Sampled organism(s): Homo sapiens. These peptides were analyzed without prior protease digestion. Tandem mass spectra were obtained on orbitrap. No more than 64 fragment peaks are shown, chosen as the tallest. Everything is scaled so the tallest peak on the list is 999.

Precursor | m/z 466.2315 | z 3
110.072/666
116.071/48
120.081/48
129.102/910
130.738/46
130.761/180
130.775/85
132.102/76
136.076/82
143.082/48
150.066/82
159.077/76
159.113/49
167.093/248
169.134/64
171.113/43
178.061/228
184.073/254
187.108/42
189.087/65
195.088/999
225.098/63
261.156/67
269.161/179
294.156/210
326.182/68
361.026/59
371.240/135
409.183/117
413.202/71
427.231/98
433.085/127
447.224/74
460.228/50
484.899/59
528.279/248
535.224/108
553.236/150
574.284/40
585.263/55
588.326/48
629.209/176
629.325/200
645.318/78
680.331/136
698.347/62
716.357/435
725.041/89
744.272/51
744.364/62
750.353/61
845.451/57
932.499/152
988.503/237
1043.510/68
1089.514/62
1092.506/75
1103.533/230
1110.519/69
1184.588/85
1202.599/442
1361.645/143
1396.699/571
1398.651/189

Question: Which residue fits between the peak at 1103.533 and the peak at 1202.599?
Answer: The step is 99.066; valine (V) has residue mass 99.068 and matches it.

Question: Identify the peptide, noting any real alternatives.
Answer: GHVDSGKSTTTGHL
ID confidence: 0.99

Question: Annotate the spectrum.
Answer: 110.072 H immonium; 132.102 y1; 159.077 internal-TG; 167.093 a2; 189.087 internal-ST; 195.088 b2; 269.161 y2; 294.156 b3; 326.182 y3; 409.183 b4; 427.231 y4; 447.224 y13^3; 460.228 p-H2O^3; 528.279 y5; 535.224 b6-H2O; 553.236 b6; 629.325 y6; 698.347 y7-H2O; 716.357 y7; 750.353 b8-H2O; 988.503 y10; 1103.533 y11; 1110.519 b12-H2O; 1184.588 y12-H2O; 1202.599 y12